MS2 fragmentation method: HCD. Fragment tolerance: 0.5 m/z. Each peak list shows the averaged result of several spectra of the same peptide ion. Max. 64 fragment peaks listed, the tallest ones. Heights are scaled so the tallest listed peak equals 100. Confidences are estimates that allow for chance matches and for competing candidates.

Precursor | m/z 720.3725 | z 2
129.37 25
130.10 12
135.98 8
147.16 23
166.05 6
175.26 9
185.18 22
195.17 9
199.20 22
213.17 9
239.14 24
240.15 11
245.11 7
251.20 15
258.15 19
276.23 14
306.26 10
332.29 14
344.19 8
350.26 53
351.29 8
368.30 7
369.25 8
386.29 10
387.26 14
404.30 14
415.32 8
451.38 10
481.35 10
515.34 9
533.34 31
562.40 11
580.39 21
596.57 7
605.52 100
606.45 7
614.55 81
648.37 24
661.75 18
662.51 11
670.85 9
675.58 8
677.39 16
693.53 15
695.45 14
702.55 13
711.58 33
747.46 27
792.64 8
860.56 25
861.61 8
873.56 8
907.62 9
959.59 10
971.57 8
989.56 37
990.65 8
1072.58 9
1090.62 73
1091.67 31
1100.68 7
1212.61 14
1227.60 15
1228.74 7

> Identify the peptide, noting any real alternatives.
* VLHTEIVDEQEK: 0.99

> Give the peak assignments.
ion	m/z
y10-H2O++	605.52
y10++	614.55
y9	1090.62
b3	350.26
y8	989.56
parent-H2O++	711.58
y9 isotope	1091.67
y4	533.34
y6	747.46
y7	860.56
y5	648.37
y1	147.16
a2	185.18
b5	580.39
y10	1227.60
b6	693.53
b3-H2O	332.29
y2	276.23
y3	404.30
y3-NH3	387.26
b5-H2O	562.40
y3-H2O	386.29
b4	451.38
y4-H2O	515.34
y11++	670.85
b2	213.17
b2-H2O	195.17
y9-H2O	1072.58
b8	907.62
y7 isotope	861.61
b3 isotope	351.29
y8 isotope	990.65
b7	792.64
y8-H2O	971.57
b6-H2O	675.58
y10 isotope	1228.74

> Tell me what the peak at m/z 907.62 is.
m/z 907.62 represents b8, namely the first 8 residues (VLHTEIVD), charge 1+.

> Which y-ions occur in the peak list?
y1, y2, y3, y4, y5, y6, y7, y8, y9, y10 and y11.

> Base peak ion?
It is y10-H2O++ at m/z 605.52: the last 10 residues (HTEIVDEQEK), charge 2+ after loss of water.

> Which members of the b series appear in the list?
b2, b3, b4, b5, b6, b7 and b8.